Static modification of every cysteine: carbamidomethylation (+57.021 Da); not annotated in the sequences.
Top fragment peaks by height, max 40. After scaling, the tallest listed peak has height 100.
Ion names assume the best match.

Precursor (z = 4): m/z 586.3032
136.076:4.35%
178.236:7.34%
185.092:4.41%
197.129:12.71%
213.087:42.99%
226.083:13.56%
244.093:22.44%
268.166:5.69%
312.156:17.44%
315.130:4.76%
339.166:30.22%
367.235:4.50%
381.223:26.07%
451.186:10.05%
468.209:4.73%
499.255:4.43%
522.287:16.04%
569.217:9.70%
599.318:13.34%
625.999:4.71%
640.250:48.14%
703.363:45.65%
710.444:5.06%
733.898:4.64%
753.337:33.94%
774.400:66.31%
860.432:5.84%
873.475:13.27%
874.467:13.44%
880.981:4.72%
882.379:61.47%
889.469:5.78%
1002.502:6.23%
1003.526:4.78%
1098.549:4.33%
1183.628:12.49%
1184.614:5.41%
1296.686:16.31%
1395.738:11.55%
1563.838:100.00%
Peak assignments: y3 +PHK at 381.223, y7 at 860.432, y8^2 +H at 499.255, y9 +T at 1098.549, y10^2 +V at 599.318, y11 +V at 1296.686, y12 +V at 1395.738, y13^2 +A at 733.898, y14 +P at 1563.838, y16^2 +DV at 889.469, y18^2 +EP at 1002.502, b3 +[-17.0265]-QLN at 339.166, b4 +E at 468.209, b4-NH3 at 451.186, a2 at 197.129, int(VPA) at 268.166, int(PDV) at 312.156, int(VPAV) at 367.235
Leading candidate: [-17.0265]-QLNEPDVPAVVVTHHNEVPHK
Est. probability: 99%
Not ruled out: none close
Molecular formula: C104H160N30O32
Precursor error: +0.9 ppm
Intensity explained: 39%
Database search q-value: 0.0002
Source protein: Uncharacterized protein LOC113505626 isoform X1 (LOC113505626, A0A7E5WTR7)
Taxon: Trichoplusia ni
Precursor neutral mass: 2341.184 Da

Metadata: The study covers Spodoptera frugiperda and Trichoplusia ni. The sample: strain: High Five; material: cells; extract: tryptic peptides, high pH reversed-phase prefractionated; method: MaxQuant Andromeda peak list, HCD FTMS. Enzymatic digestion was performed using trypsin. Fragment peaks have been charge-reduced to 1+ wherever their charge could be determined.